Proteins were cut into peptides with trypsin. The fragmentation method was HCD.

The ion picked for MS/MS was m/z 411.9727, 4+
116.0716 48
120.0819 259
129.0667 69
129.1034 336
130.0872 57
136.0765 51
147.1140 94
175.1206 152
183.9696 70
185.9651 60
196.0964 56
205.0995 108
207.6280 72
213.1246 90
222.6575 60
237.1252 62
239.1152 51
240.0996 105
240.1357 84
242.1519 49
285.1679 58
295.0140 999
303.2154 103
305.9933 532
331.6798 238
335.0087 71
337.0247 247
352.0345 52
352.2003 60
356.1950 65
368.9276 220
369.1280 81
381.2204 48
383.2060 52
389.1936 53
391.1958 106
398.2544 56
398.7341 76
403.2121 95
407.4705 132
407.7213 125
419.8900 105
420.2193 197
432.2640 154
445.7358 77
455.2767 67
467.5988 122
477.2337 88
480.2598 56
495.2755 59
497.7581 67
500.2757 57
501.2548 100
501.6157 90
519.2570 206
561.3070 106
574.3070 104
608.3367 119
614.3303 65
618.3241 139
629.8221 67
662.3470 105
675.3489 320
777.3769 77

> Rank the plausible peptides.
QQIQKELDTEEKR
Confidence: firm

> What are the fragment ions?
331.6798 is y(5)++, 432.2640 is y(3), 175.1206 is y(1), 407.4705 is parent-H2O++++, 407.7213 is parent-NH3++++, 561.3070 is y(4), 240.0996 is b(2)-NH3, 662.3470 is y(5), 574.3070 is y(9)++, 303.2154 is y(2), 501.2548 is y(8)-H2O++, 445.7358 is y(7)++, 777.3769 is y(6), 207.6280 is y(3)-H2O++, 629.8221 is y(10)-NH3++, 352.2003 is b(3)-H2O, 480.2598 is b(4)-H2O, 389.1936 is y(6)++, 383.2060 is y(9)+++, 239.1152 is b(2)-H2O

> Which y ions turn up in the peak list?
y1, y2, y3, y4, y5, y6, y7 and y9.

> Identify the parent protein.
Cilia- and flagella-associated protein 45 (CFAP45, Q9UL16), residues 215 to 227.

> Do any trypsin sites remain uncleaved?
No cut occurred after K5 and K12, so the count is 2.